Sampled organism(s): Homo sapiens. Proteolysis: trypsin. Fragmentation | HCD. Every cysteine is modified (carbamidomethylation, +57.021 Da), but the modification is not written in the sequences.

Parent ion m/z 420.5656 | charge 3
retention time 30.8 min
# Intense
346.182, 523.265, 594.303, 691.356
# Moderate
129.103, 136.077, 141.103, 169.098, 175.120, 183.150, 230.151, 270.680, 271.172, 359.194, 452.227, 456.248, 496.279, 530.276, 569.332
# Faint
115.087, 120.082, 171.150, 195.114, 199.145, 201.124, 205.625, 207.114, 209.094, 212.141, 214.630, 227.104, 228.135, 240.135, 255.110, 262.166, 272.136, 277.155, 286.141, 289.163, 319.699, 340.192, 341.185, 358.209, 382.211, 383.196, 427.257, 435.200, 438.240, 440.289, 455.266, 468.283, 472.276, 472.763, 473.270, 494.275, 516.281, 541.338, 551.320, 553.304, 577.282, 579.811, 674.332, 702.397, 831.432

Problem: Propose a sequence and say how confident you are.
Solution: TKQ[Deamidated]PIPAAYNR [almost certain]

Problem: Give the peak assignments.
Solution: 175.120 = y1, 289.163 = y2, 452.227 = y3, 523.265 = y4, 594.303 = y5, 691.356 = y6, 346.182 = y6++, 230.151 = b2, 359.194 = b3, 456.248 = b4, 569.332 = b5, 272.136 = y2-NH3, 435.200 = y3-NH3, 674.332 = y6-NH3, 212.141 = b2-H2O, 341.185 = b3-H2O, 438.240 = b4-H2O, 551.320 = b5-H2O, 541.338 = a5, 141.103 = int. PA-CO, 169.098 = int. PA, 227.104 = int. Q[Deamidated]P, 240.135 = int. PAA, 468.283 = int. KQ[Deamidated]PI, 136.077 = Imm-Y

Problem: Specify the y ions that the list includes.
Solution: y1, y2, y3, y4, y5 and y6.

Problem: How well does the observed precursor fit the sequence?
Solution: Calculated m/z: 420.5629; error: +6.3 ppm.

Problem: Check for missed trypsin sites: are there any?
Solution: The count is 1, after K2.